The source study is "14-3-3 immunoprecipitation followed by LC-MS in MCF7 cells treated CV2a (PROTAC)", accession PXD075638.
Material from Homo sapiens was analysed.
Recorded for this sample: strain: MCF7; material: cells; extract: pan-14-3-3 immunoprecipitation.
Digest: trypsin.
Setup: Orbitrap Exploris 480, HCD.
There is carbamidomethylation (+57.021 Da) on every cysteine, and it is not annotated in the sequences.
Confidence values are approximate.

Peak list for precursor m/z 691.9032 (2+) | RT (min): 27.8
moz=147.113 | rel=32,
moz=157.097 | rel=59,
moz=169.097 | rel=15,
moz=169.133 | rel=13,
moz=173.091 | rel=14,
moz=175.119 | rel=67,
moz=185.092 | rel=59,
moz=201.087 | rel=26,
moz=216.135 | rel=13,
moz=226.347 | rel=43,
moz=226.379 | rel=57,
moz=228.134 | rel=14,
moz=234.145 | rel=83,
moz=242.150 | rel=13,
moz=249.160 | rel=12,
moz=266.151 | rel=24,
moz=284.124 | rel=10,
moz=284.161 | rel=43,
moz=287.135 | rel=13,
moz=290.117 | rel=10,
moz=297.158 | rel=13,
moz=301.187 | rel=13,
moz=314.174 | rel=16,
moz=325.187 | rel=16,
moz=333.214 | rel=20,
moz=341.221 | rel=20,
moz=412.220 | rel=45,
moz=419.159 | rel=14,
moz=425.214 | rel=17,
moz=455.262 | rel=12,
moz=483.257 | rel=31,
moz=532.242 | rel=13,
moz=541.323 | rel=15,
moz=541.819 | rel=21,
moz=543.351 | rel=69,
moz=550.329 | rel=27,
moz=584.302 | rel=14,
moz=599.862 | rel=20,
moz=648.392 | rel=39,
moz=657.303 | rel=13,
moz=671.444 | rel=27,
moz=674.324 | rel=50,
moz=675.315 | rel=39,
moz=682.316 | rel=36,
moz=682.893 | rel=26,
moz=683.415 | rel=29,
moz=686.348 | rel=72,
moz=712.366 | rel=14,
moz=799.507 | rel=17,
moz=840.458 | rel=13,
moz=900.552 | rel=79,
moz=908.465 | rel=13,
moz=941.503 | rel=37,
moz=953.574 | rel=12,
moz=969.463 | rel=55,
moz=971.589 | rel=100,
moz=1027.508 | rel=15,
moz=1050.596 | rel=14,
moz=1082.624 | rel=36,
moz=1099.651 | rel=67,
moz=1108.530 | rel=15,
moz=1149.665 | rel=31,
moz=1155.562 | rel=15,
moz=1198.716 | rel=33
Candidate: SPVQATQKPLVSK
Probability: 99%
Formula: C61H107N17O19
Calculated mass: 1381.7929 Da
Error: -0.8 ppm
Matched intensity: 60%
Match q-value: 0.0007
Protein: Ladinin-1 (LAD1, O00515)
Residues: 123-135
Precursor neutral mass: 1381.792 Da
Order taken from the database: P9-L10
Labelled peaks:
moz=147.113 | rel=32 | label=y1,
moz=157.097 | rel=59 | label=a2,
moz=169.097 | rel=15 | label=?,
moz=169.133 | rel=13 | label=?,
moz=173.091 | rel=14 | label=internal AT,
moz=175.119 | rel=67 | label=?,
moz=185.092 | rel=59 | label=b2,
moz=201.087 | rel=26 | label=?,
moz=216.135 | rel=13 | label=y2-H2O,
moz=226.347 | rel=43 | label=?,
moz=226.379 | rel=57 | label=?,
moz=228.134 | rel=14 | label=internal VQ,
moz=234.145 | rel=83 | label=y2,
moz=242.150 | rel=13 | label=?,
moz=249.160 | rel=12 | label=?,
moz=266.151 | rel=24 | label=b3-H2O,
moz=284.124 | rel=10 | label=?,
moz=284.161 | rel=43 | label=b3,
moz=287.135 | rel=13 | label=?,
moz=290.117 | rel=10 | label=?,
moz=297.158 | rel=13 | label=?,
moz=301.187 | rel=13 | label=?,
moz=314.174 | rel=16 | label=?,
moz=325.187 | rel=16 | label=internal PVQ,
moz=333.214 | rel=20 | label=y3,
moz=341.221 | rel=20 | label=?,
moz=412.220 | rel=45 | label=b4,
moz=419.159 | rel=14 | label=?,
moz=425.214 | rel=17 | label=?,
moz=455.262 | rel=12 | label=a5,
moz=483.257 | rel=31 | label=b5,
moz=532.242 | rel=13 | label=?,
moz=541.323 | rel=15 | label=y10-H2O(2+),
moz=541.819 | rel=21 | label=y10-NH3(2+),
moz=543.351 | rel=69 | label=y5,
moz=550.329 | rel=27 | label=y10(2+),
moz=584.302 | rel=14 | label=b6,
moz=599.862 | rel=20 | label=y11(2+),
moz=648.392 | rel=39 | label=y12(2+),
moz=657.303 | rel=13 | label=?,
moz=671.444 | rel=27 | label=y6,
moz=674.324 | rel=50 | label=?,
moz=675.315 | rel=39 | label=?,
moz=682.316 | rel=36 | label=?,
moz=682.893 | rel=26 | label=precursor-H2O(2+),
moz=683.415 | rel=29 | label=?,
moz=686.348 | rel=72 | label=?,
moz=712.366 | rel=14 | label=b7,
moz=799.507 | rel=17 | label=y7,
moz=840.458 | rel=13 | label=b8,
moz=900.552 | rel=79 | label=y8,
moz=908.465 | rel=13 | label=?,
moz=941.503 | rel=37 | label=?,
moz=953.574 | rel=12 | label=y9-H2O,
moz=969.463 | rel=55 | label=?,
moz=971.589 | rel=100 | label=y9,
moz=1027.508 | rel=15 | label=?,
moz=1050.596 | rel=14 | label=b10,
moz=1082.624 | rel=36 | label=y10-NH3,
moz=1099.651 | rel=67 | label=y10,
moz=1108.530 | rel=15 | label=?,
moz=1149.665 | rel=31 | label=b11,
moz=1155.562 | rel=15 | label=?,
moz=1198.716 | rel=33 | label=y11